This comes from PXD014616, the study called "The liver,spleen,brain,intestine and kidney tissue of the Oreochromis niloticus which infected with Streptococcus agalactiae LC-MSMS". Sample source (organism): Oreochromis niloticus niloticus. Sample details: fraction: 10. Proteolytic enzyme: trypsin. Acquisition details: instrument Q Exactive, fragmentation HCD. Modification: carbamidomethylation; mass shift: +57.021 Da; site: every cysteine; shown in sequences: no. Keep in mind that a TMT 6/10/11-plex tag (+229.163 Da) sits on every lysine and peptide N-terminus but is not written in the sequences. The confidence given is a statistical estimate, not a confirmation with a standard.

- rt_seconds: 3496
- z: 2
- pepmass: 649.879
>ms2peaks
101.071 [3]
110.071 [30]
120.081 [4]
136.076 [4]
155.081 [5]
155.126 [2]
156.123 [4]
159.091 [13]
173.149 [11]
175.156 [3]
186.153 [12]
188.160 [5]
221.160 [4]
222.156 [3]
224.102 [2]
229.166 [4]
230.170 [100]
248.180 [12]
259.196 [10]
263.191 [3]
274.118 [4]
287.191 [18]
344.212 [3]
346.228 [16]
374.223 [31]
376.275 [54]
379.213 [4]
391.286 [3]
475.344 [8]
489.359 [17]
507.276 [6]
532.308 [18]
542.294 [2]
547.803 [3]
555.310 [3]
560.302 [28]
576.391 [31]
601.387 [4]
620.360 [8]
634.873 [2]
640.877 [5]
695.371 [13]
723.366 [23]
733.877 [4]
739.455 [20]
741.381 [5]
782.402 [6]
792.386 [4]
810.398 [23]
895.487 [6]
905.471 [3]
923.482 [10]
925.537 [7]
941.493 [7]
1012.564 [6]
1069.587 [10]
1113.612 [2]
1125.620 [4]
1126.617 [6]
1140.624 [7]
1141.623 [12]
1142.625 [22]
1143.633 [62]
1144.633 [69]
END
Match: GSWYSLK
Conf.: 0.99
Monoisotopic mass: 1297.7436 Da
Intensity explained: 57%
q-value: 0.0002
Protein: Fibrinogen beta chain (fgb, I3K9D6)
Measured neutral mass: 1297.743 Da
Residues whose order the peaks leave open: none
Marked peaks:
136.076: immonium Y
159.091: immonium W
230.170: tag ion
259.196: a1
274.118: internal-SW
287.191: b1
346.228: a2
374.223: b2
376.275: y1
489.359: y2
532.308: a3
542.294: b3-H2O
560.302: b3
576.391: y3
640.877: p-H2O^2+
695.371: a4
723.366: b4
739.455: y4
782.402: a5
792.386: b5-H2O
810.398: b5
895.487: a6
905.471: b6-H2O
923.482: b6
925.537: y5
1012.564: y6